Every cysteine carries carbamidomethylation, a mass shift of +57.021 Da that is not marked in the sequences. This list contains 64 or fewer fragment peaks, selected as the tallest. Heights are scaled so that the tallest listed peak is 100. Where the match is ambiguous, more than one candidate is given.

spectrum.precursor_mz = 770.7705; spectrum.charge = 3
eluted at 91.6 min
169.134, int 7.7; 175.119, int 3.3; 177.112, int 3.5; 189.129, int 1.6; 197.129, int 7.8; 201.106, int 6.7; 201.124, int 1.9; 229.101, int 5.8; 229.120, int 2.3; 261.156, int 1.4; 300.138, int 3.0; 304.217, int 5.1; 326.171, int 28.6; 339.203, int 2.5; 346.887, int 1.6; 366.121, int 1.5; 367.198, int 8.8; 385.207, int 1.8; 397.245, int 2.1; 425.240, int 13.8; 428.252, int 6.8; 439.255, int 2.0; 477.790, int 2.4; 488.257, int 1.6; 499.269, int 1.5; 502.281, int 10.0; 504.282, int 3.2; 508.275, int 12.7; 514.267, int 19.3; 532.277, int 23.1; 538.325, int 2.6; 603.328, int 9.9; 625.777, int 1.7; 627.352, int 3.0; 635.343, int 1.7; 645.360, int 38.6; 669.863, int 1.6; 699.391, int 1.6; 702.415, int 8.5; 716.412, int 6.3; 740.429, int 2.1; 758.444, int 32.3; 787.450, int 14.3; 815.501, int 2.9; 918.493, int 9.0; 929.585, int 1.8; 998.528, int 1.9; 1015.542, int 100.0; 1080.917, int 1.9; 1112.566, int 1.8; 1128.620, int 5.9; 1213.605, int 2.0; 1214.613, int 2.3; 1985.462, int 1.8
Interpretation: (+26)-LGSTFLLPVEVIPMALTPVMR 0.90
Theoretical neutral mass: 2309.2891 Da
Precursor error: +0.2 ppm
Backbone bonds with an ion: 13 of 20
Protein: Ribose-5-phosphate isomerase A (rpiA, Q55766)
Taxon: Synechocystis sp.
What each peak is: {"169.134": "a2", "175.119": "y1", "197.129": "b2", "201.106": "PM-CO internal", "201.124": "VE-CO internal", "229.101": "PM internal", "229.120": "VE internal", "300.138": "PMA internal", "326.171": "PVE internal", "367.198": "b4-H2O", "385.207": "b4", "425.240": "PVEV internal", "439.255": "LPVE internal", "499.269": "y9-H2O++", "502.281": "y4", "504.282": "a5", "508.275": "y9++", "514.267": "b5-H2O", "532.277": "b5", "538.325": "PVEVI internal", "603.328": "y5", "627.352": "b6-H2O", "645.360": "b6", "669.863": "y12-H2O++", "699.391": "y6-NH3", "716.412": "y6", "740.429": "b7-H2O", "758.444": "b7", "787.450": "y7", "918.493": "y8", "1015.542": "y9", "1128.620": "y10"}

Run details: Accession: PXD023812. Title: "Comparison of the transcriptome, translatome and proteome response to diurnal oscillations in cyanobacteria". The sample is from Synechocystis sp. PCC 6803 substr. GT-I. Experimental condition: strain: PCC 6803 substrain GT-I; material: cells; medium: BG-11; setting: turbidostat photobioreactor, artificial day-night light regime, 7% CO2. Cleavage enzyme: trypsin. Spectra from Q Exactive HF, fragmentation method HCD.